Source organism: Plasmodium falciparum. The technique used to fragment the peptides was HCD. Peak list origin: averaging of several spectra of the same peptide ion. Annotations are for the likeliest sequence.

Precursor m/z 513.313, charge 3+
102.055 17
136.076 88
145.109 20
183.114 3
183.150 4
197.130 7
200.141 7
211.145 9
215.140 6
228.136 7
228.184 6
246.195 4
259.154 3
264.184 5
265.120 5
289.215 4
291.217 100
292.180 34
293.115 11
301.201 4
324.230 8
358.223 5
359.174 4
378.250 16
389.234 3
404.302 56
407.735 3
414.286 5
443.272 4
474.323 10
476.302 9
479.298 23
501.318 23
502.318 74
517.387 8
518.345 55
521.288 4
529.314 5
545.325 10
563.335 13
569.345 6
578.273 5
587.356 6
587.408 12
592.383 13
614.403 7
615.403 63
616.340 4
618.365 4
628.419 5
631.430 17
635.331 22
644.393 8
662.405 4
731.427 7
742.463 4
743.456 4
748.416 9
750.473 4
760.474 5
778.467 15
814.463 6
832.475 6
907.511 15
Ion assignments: 291.217 [y1], 404.302 [y2], 518.345 [y3], 631.430 [y4], 760.474 [y5], 292.180 [b1], 389.234 [b2], 502.318 [b3], 615.403 [b4], 778.467 [b5], 907.511 [b6], 501.318 [y3-NH3], 614.403 [y4-NH3], 742.463 [y5-H2O], 264.184 [a1], 474.323 [a3], 587.408 [a4], 750.473 [a5], 183.150 [int(PL-CO)], 200.141 [int(IN-CO)], 211.145 [int(PL)], 228.136 [int(IN)], 265.120 [int(YE-CO)], 293.115 [int(YE)], 324.230 [int(PLL)], 616.340 [int(PLLYE)], 102.055 [immonium E], 136.076 [immonium Y], 145.109 [tag ion], 743.456 [y5-H2O iso1]
Putative peptide: [iTRAQ4plex]-FPLLYEINLK[iTRAQ4plex]
Certainty: almost certain
Alternative assignments: nothing close
Formula: C70[13C]6H120N14[15N]2O17; Residues whose order the peaks leave open: none